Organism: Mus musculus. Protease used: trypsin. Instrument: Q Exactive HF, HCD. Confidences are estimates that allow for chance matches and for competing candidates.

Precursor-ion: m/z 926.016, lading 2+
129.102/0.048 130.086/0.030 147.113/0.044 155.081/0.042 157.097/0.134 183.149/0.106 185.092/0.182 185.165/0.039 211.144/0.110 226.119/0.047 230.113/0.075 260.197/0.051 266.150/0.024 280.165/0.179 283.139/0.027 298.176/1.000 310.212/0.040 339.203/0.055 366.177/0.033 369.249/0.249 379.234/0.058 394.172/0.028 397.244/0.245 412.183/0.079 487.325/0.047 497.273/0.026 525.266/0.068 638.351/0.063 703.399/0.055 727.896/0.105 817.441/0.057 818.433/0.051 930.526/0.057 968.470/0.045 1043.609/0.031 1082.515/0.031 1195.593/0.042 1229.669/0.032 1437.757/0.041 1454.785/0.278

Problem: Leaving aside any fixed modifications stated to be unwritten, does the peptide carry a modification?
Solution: No modifications to list.

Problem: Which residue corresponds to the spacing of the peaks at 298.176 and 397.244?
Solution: The distance between the peaks is 99.068, which fits the residue mass of valine (V), 99.068.

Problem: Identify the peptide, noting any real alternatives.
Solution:
  SPLVPGAGEIINTDNIIK: secure, 99%

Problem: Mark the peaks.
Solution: 298.176 -> b3 | 1454.785 -> y14 | 369.249 -> a4 | 397.244 -> b4 | 185.092 -> b2 | 280.165 -> b3-H2O | 157.097 -> a2 | 211.144 -> int(PL) | 183.149 -> int(PL-CO) | 727.896 -> y14 2+ | 412.183 -> int(PGAGE) | 525.266 -> int(PGAGEI) | 379.234 -> b4-H2O | 817.441 -> y7 | 930.526 -> y8 | 703.399 -> y6 | 260.197 -> y2 | 129.102 -> y1-H2O | 487.325 -> y4 | 226.119 -> int(PGA) | 147.113 -> y1 | 155.081 -> int(PG) | 1437.757 -> y14-NH3 | 310.212 -> int(PLV) | 1229.669 -> y11 | 1043.609 -> y9 | 130.086 -> y1-NH3 | 283.139 -> int(PGAG)

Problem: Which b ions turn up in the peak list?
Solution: b2, b3 and b4.

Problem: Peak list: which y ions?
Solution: y1, y2, y4, y6, y7, y8, y9, y11 and y14.

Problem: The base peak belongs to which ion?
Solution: The ion b3 gives the peak at m/z 298.176; it corresponds to the first 3 residues (SPL), charge 1+.